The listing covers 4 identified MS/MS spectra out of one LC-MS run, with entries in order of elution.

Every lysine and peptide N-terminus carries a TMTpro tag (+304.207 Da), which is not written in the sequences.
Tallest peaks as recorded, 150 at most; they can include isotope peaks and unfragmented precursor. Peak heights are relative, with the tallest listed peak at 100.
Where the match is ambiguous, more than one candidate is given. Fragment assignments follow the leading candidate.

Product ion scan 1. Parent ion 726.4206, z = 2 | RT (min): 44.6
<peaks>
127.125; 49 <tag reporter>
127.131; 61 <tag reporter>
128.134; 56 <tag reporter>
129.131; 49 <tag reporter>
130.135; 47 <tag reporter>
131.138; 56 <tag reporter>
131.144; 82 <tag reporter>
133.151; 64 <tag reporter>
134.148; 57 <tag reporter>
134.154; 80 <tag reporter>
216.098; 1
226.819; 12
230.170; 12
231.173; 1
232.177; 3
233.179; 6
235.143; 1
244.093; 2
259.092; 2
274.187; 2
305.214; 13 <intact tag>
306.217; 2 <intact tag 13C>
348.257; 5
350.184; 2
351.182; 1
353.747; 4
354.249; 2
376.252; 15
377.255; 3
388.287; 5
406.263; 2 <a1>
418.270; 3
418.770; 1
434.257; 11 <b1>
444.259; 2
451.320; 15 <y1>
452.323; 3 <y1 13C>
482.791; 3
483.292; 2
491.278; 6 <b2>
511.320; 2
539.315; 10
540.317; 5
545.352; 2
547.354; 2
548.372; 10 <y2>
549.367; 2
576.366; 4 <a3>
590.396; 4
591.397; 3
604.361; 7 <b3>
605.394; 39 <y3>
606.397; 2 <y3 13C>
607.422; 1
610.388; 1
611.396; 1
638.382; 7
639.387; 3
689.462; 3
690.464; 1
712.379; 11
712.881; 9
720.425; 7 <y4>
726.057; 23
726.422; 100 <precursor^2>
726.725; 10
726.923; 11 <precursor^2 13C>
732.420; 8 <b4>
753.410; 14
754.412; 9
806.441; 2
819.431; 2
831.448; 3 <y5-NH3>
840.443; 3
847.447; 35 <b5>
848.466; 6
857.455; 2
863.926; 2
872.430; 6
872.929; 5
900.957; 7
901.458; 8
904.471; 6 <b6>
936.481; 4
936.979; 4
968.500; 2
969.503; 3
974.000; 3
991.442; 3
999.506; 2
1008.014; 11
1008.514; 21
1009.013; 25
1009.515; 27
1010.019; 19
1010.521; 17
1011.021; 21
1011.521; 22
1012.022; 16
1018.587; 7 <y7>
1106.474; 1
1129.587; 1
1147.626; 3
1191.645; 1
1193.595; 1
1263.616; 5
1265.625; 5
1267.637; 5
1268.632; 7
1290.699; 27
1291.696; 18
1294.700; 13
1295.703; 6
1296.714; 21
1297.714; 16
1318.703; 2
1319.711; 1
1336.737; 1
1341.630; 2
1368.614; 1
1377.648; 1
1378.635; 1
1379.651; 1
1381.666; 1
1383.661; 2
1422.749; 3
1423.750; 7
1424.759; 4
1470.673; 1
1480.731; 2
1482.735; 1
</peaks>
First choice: EGLQDGPK
Confidence in the match: 0.99
Theoretical neutral mass: 1450.8277 Da
Precursor mass error: -0.7 ppm
Measured neutral mass: 1450.827 Da
Another precursor seems to contribute: AYVDSQNEEEVRK (3+), giving b2 539.315, y2 607.422, b3 638.382, b4 753.410, b5 840.443, b6 968.500, y9 1422.749

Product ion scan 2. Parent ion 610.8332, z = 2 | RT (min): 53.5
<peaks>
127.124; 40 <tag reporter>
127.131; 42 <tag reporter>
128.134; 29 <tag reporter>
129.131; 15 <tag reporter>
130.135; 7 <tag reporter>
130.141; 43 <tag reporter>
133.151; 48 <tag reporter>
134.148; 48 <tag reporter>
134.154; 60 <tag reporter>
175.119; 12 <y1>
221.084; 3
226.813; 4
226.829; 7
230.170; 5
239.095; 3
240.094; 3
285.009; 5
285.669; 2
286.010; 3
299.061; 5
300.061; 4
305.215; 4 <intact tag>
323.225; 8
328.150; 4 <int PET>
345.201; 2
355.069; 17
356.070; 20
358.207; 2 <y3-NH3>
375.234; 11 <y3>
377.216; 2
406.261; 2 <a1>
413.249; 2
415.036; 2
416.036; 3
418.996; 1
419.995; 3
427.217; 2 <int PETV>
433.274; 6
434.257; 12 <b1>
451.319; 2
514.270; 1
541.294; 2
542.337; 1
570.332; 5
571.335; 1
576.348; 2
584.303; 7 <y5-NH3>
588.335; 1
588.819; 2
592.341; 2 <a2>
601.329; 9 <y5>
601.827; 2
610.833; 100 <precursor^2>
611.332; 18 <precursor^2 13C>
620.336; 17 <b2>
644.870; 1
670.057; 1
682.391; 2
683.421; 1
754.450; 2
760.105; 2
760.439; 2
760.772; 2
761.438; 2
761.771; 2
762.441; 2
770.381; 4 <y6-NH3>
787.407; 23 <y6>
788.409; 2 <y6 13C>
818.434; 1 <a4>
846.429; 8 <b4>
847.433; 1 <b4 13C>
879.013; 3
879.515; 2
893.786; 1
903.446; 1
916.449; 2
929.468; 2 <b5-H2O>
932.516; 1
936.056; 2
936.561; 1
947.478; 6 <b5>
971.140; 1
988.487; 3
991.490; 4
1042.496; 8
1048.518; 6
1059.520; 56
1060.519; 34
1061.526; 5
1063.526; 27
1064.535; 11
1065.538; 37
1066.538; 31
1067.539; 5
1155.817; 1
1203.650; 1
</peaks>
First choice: EWPETVR
Confidence in the match: 0.95
Theoretical neutral mass: 1219.6522 Da
Precursor mass error: -0.3 ppm
Measured neutral mass: 1219.652 Da

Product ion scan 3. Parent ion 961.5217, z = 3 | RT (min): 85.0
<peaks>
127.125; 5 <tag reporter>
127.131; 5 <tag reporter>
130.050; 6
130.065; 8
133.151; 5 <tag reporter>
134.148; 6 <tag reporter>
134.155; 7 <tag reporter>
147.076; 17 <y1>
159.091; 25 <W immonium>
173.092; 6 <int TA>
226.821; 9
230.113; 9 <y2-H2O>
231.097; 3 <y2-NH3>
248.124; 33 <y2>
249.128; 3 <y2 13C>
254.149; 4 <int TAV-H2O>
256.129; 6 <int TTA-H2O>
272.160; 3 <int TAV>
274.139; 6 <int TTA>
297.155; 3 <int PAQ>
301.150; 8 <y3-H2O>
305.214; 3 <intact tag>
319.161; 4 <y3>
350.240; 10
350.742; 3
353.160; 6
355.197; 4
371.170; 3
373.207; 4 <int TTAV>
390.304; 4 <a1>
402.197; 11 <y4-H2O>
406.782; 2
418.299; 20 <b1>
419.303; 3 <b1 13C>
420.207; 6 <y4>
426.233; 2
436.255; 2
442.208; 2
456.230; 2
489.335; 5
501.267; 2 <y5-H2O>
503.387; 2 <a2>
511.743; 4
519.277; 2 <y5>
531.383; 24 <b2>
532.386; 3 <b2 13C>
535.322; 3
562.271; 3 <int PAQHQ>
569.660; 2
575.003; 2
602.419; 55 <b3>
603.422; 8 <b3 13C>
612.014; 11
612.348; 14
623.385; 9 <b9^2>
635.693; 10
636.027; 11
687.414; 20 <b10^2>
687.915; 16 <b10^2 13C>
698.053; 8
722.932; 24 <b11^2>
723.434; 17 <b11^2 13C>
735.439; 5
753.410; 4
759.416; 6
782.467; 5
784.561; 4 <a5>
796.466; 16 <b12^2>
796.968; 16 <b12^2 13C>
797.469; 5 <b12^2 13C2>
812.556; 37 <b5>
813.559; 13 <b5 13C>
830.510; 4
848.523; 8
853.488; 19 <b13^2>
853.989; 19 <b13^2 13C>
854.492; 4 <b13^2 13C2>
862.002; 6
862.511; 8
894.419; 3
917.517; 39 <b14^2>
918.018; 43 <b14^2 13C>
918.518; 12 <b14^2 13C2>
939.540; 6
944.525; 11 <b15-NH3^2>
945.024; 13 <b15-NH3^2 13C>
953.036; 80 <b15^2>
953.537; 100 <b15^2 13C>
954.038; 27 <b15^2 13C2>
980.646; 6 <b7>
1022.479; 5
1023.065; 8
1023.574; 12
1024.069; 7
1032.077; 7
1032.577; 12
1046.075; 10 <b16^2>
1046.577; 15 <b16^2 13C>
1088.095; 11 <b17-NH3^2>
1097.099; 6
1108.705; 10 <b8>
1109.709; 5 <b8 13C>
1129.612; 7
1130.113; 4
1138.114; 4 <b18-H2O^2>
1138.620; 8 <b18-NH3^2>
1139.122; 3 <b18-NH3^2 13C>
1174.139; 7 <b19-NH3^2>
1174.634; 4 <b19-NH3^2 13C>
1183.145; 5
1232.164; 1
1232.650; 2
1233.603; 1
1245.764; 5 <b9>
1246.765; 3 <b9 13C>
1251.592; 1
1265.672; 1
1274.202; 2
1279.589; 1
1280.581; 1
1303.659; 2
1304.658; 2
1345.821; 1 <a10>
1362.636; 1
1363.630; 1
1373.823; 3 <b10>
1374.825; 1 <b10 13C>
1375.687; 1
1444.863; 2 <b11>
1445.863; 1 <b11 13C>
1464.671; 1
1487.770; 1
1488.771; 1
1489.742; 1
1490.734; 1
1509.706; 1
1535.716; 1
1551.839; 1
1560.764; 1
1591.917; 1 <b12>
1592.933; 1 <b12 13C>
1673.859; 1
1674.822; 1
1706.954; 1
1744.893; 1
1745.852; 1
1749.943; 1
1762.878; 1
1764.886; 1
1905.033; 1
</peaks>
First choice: LIAPLPAQHQAFNQAWTTAVTATQ
Confidence in the match: 0.99
Theoretical neutral mass: 2881.5411 Da
Precursor mass error: +0.7 ppm
Measured neutral mass: 2881.543 Da

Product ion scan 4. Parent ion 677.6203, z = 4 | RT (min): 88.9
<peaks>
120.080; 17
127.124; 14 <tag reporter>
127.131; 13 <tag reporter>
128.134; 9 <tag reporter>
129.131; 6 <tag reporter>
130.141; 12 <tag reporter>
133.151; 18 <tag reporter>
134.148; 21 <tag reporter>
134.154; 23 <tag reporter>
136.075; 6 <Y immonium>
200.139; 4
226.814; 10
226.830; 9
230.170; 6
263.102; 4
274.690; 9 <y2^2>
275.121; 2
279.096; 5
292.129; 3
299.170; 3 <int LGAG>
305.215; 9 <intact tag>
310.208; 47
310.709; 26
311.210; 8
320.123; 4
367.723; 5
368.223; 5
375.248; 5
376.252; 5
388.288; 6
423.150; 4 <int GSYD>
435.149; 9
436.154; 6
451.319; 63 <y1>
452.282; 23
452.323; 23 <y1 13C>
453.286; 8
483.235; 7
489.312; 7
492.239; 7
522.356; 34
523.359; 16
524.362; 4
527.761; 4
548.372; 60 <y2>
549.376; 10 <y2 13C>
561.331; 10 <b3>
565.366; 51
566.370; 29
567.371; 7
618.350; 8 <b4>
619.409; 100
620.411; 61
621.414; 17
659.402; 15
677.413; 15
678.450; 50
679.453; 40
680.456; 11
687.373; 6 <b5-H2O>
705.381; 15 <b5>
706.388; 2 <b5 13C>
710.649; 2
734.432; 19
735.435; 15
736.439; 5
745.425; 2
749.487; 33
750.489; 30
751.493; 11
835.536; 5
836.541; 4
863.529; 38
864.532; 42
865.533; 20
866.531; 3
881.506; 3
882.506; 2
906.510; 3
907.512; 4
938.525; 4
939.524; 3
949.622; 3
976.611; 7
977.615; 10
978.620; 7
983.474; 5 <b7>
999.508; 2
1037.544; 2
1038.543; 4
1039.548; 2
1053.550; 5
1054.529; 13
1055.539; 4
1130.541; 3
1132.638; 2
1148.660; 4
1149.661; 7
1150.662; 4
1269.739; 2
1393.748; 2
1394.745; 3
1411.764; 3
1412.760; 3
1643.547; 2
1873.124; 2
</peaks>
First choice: AGQGSYDALGAGMYTLLSVPK
Confidence in the match: 0.90
Theoretical neutral mass: 2706.4548 Da
Precursor mass error: -1.0 ppm
Measured neutral mass: 2706.452 Da

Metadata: The digest was prepared with trypsin. MS used: Orbitrap Fusion Lumos.